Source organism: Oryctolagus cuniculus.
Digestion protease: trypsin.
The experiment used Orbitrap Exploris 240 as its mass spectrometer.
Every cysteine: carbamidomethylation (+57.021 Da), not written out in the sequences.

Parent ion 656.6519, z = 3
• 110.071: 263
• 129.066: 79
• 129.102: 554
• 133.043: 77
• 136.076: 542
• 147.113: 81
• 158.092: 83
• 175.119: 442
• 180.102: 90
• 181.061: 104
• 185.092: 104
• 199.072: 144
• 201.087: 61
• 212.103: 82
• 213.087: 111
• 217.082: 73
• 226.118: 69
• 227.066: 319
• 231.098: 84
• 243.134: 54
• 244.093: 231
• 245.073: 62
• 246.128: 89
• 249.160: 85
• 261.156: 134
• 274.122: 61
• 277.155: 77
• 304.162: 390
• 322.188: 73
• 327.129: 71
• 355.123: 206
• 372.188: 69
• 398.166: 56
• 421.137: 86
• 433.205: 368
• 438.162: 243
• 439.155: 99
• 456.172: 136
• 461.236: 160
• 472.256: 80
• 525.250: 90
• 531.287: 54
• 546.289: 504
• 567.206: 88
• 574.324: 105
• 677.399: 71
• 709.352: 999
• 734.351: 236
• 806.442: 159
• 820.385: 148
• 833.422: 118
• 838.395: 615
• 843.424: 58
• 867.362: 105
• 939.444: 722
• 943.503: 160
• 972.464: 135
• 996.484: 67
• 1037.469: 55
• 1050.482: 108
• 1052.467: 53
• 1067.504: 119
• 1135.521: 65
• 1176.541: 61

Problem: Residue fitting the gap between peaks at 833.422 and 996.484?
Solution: Peak-to-peak difference 163.062; matches tyrosine (Y), residue mass 163.063.

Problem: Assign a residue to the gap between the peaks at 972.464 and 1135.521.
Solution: It works out to 163.057, which fits tyrosine (Y) (residue mass 163.063).

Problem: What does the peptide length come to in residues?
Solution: It contains 17 residues.

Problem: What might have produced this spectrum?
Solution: KVGKDDEAEYVCIAENK (0.99)

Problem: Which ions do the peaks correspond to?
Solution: y1 147.113; y2 261.156; y4 461.236; y5 574.324; y6 734.351; y7 833.422; y8 996.484; b8 843.424; b9 972.464; b10 1135.521; y1-H2O 129.102; y3-H2O 372.188; C(cam) immonium 133.043; Y immonium 136.076
Likely interfering peptide: EDQTEYLEER, 2+, precursor 656.29. Ions: y1 175.119; y2 304.162; y3 433.205; y4 546.289; y5 709.352; y6 838.395; y7 939.444; y8 1067.504